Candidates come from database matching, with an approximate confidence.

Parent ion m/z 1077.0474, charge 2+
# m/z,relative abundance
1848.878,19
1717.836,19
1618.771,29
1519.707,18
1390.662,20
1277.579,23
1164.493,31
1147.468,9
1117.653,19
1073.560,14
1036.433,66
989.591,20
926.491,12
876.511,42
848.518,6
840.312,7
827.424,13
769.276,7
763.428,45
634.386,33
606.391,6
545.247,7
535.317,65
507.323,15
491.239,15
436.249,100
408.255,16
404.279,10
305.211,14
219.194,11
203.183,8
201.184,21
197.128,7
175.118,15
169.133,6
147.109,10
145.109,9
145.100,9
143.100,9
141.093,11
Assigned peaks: b1+ 436.249, y9+ 1036.433, b2+ 535.317, b4+ 763.428, b5+ 876.511, b3+ 634.386, y10+ 1164.493, y14+ 1618.771, y11+ 1277.579, b6+ 989.591, y12+ 1390.662, y15+ 1717.836, b7+ 1117.653, y13+ 1519.707, a1+ 408.255, y4+ 491.239, y1+ 175.118, a2+ 507.323, tag ion 305.211, y10-NH3+ 1147.468, y7+ 840.312, internal PV 197.128, y6+ 769.276, a5+ 848.518, internal PV-CO 169.133, a3+ 606.391
Interpretation: [iTRAQ8plex]-MVVELIQPVAC[Methylthio]EQGMR, near certain, 99%
Elemental formula: C84[13C]7H157N24[15N]O26S4 | Theoretical neutral mass: 2152.0820 Da | Precursor mass error: -0.8 ppm | Cleavages seen: 11 of 15 | Observed mass: 2152.080 Da | Order taken from the database: P8-V9, C11-E12, Q13-M15

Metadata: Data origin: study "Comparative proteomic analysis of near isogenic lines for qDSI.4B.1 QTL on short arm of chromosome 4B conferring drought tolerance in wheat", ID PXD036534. Organism(s): Triticum aestivum. The enzyme used for digestion was trypsin. Mass spectrometer: Q Exactive HF.